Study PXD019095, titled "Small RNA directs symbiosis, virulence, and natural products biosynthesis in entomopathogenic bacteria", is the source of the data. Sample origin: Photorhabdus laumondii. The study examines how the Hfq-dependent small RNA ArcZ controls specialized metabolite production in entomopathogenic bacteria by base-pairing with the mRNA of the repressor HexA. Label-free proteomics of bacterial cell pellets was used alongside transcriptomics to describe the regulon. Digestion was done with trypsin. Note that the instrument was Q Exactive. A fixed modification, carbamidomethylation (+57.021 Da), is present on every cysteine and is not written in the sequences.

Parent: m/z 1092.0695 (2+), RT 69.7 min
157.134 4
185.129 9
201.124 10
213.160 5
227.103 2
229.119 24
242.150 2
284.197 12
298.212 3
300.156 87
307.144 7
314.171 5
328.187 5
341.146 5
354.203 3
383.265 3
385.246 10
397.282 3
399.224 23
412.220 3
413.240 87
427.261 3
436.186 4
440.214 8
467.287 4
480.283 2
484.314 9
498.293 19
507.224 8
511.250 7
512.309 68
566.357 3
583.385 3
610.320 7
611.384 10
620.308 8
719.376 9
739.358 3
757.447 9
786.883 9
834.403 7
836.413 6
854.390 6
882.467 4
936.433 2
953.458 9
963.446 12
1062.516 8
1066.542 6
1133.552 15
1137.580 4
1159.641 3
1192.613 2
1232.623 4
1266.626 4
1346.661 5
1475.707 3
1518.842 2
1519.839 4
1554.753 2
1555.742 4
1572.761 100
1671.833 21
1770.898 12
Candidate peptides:
#1 DIAIVVPENVAVEDVLAECK, firm, 99%
Molecular formula: C95H159N23O33S
Precursor error: +2.4 ppm
Share of listed intensity explained: 85%
Protein: Phenylalanine--tRNA ligase beta subunit (pheT, Q7N3Q1)
Position in protein: 709-728
Species: Photorhabdus laumondii
Neutral mass: 2182.124 Da
Stretches of unproven order: D1-I2, C19-K20
What each peak is: y2 (307.144), y3 (436.186), y4 (507.224), y5 (620.308), y6 (719.376), y7 (834.403), y8 (963.446), y9 (1062.516), y10 (1133.552), y11 (1232.623), y12 (1346.661), y13 (1475.707), y14 (1572.761), y14(2+) (786.883), y15 (1671.833), y15(2+) (836.413), y16 (1770.898), b2 (229.119), b3 (300.156), b4 (413.240), b5 (512.309), y14-H2O (1554.753), y14-NH3 (1555.742), a2 (201.124), a4 (385.246), a5 (484.314), int(IA-CO) (157.134), int(IA) (185.129), int(IV) (213.160), int(PE) (227.103), int(AIV) (284.197), int(IAI) (298.212), int(LAE) (314.171), int(DVL) (328.187), int(PEN) (341.146), int(AIVV) (383.265), int(IAIV) (397.282), int(VAVE) (399.224), int(VPEN) (440.214), int(PENVA) (511.250), int(PENVAV) (610.320)